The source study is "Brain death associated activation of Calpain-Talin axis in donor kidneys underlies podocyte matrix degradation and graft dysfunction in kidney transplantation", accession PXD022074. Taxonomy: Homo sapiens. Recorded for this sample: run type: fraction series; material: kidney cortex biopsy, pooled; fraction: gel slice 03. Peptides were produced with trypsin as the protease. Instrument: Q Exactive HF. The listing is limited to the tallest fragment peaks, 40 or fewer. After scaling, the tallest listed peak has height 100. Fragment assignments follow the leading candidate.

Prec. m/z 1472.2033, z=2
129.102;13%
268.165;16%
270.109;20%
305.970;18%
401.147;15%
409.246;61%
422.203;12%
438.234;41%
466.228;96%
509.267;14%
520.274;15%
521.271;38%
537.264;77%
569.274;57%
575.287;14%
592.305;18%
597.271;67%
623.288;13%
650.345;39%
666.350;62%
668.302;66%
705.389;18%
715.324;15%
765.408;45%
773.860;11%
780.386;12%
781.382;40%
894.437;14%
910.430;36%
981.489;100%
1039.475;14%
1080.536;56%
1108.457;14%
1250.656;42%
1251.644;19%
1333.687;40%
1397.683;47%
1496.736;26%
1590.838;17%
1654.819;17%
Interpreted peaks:
y3	409.246
y5	666.350
y6	765.408
y7	894.437
y8	981.489
y9	1080.536
y11	1250.656
y12	1397.683
y13	1496.736
y15	1654.819
b4	401.147
b6	597.271
b7	668.302
b8	781.382
b9	910.430
b10	1039.475
y1-H2O	129.102
y4-NH3	520.274
y12-CH4SO	1333.687
y15-CH4SO	1590.838
a6	569.274
internal PVA	268.165
internal PDG	270.109
internal PDGPV	466.228
internal PDGPVA	537.264
ID: MPDGPVALEESYSAVM[+15.9949]GIVSEVEQYVK 99%
Modifications: oxidation on M16
Elemental formula: C129H203N29O45S2
Monoisotopic mass: 2942.3929 Da
Cleavages seen: 16 of 26
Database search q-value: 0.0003
Protein match: Cytoplasmic dynein 1 heavy chain 1 (DYNC1H1, Q14204)
Taxon: Homo sapiens
Measured neutral mass: 2942.392 Da
Stretches of unproven order: M1-G4, P5-V6, S11-Y12, S13-A14, G17-I18, E23-Q24, Y25-K27